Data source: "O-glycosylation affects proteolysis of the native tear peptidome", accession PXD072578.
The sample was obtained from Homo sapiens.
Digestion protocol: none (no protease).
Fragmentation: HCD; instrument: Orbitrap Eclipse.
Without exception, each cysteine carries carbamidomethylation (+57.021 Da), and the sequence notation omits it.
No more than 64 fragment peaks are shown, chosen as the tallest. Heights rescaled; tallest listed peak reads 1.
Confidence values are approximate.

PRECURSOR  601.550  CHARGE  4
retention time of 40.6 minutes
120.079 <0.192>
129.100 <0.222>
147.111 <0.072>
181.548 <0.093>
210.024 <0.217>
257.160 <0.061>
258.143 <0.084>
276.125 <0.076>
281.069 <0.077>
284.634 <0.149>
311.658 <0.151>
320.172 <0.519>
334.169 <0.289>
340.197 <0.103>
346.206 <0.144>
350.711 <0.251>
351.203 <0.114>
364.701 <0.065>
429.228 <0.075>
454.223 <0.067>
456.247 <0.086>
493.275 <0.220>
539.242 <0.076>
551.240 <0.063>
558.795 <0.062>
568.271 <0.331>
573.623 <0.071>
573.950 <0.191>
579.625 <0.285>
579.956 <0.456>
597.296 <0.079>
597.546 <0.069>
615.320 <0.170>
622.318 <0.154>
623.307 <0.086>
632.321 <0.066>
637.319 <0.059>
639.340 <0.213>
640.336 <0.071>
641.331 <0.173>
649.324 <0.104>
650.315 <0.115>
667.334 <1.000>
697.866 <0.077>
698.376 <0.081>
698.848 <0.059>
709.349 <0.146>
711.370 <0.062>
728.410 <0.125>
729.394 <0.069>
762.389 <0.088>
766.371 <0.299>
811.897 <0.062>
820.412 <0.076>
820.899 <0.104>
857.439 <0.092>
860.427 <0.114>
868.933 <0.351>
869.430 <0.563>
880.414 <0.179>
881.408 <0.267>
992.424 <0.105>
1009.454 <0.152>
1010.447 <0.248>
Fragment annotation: 147.111 (y1 +K) | 346.206 (y3 +AQ) | 493.275 (y4 +F) | 622.318 (y5 +E) | 311.658 (y5^2) | 709.349 (y6 +S) | 766.371 (y7 +G) | 880.414 (y8 +N) | 1009.454 (y9 +E) | 820.412 (y15^2) | 868.933 (y16^2 +P) | 579.625 (y16^3) | 454.223 (b4) | 568.271 (b6 +GG) | 284.634 (b6^2) | 667.334 (b7 +V) | 334.169 (b7^2) | 641.331 (b13^2) | 697.866 (b14^2 +I) | 762.389 (b15^2 +E) | 129.100 (y1-H2O) | 257.160 (y2-H2O) | 258.143 (y2-NH3) | 992.424 (y9-NH3) | 811.897 (y15-NH3^2) | 551.240 (b6-NH3) | 276.125 (b6-NH3^2) | 649.324 (b7-H2O) | 650.315 (b7-NH3) | 860.427 (b10-H2O) | 558.795 (b12-H2O^2) | 632.321 (b13-H2O^2) | 639.340 (a7) | 597.296 (prec-NH3^4) | 340.197 (internal-PGGK) | 615.320 (internal-PGGKQF) | 120.079 (immonium F) | 579.956 (y16^3 iso1) | 597.546 (prec-NH3^4 iso1) | 869.430 (y16^2 iso1)
Putative IDs:
  KGMHGGVPGGKQFIENGSEFAQK | confident, 99%
Chemical formula: C105H163N31O32S | Calculated monoisotopic mass: 2402.1801 Da | Share of listed intensity explained: 70% | From protein: Extracellular glycoprotein lacritin (LACRT, Q9GZZ8) | Position in protein: 104-126 | Organism: Homo sapiens